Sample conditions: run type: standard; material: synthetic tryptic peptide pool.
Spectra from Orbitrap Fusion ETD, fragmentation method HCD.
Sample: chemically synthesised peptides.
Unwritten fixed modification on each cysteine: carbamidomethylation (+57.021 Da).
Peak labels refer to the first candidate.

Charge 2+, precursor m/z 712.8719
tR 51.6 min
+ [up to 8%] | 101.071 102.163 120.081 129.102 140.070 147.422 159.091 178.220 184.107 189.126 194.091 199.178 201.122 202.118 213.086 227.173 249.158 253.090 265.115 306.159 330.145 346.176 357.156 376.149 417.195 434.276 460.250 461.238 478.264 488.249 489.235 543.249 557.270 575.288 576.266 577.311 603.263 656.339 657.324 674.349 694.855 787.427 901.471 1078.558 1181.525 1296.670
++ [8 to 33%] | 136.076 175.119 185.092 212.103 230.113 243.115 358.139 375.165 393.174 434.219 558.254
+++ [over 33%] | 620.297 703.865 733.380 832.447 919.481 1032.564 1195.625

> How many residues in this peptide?
11 residues.

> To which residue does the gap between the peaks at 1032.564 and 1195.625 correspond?
That is a gap of 163.061, so it matches tyrosine (Y) (residue mass 163.063).

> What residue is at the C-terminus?
That is arginine (R).

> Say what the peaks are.
175.119 y1, 306.159 y2, 434.219 y3, 620.297 y4, 733.380 y5, 832.447 y6, 919.481 y7, 1032.564 y8, 1195.625 y9, 1296.670 y10, 230.113 b2, 393.174 b3, 417.195 y3-NH3, 901.471 y7-H2O, 212.103 b2-H2O, 213.086 b2-NH3, 375.165 b3-H2O, 376.149 b3-NH3, 488.249 b4-H2O, 489.235 b4-NH3, 576.266 b5-NH3, 674.349 b6-H2O, 787.427 b7-H2O, 101.071 a1, 202.118 a2, 703.865 prec-H2O^2, 201.122 internal-LS, 265.115 internal-TY, 136.076 imm Y, 159.091 imm W

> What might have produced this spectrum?
- QTYLSVLWQMR - 99%

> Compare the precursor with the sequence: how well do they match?
The theoretical m/z is 712.8714, which gives an error of +0.7 ppm.

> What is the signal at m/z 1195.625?
Peak m/z 1195.625 -> y9: the last 9 residues (YLSVLWQMR), charge 1+.

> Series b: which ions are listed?
b2 and b3.